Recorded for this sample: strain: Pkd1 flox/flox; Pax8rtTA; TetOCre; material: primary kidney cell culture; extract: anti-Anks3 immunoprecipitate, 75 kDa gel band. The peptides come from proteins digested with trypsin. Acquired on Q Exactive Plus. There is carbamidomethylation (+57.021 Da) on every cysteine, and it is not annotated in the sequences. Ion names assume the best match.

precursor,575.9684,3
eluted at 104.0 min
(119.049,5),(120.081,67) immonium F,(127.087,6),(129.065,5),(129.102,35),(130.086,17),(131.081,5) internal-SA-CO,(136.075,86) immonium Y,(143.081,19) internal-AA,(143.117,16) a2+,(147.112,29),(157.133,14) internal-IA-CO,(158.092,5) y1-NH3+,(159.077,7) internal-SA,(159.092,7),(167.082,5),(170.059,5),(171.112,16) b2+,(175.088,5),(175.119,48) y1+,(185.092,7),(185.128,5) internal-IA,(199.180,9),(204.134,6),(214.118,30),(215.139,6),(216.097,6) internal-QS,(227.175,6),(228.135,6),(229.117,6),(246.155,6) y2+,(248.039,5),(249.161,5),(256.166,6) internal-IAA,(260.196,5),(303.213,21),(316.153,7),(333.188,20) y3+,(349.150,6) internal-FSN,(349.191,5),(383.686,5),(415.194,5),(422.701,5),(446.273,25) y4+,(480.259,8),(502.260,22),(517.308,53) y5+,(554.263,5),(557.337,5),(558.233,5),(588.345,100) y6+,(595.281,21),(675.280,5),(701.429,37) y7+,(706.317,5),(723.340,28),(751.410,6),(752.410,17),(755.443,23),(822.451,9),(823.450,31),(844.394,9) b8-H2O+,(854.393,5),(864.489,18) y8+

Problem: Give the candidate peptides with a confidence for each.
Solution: {"VAFSNQQSYIAAISAR": "99%"}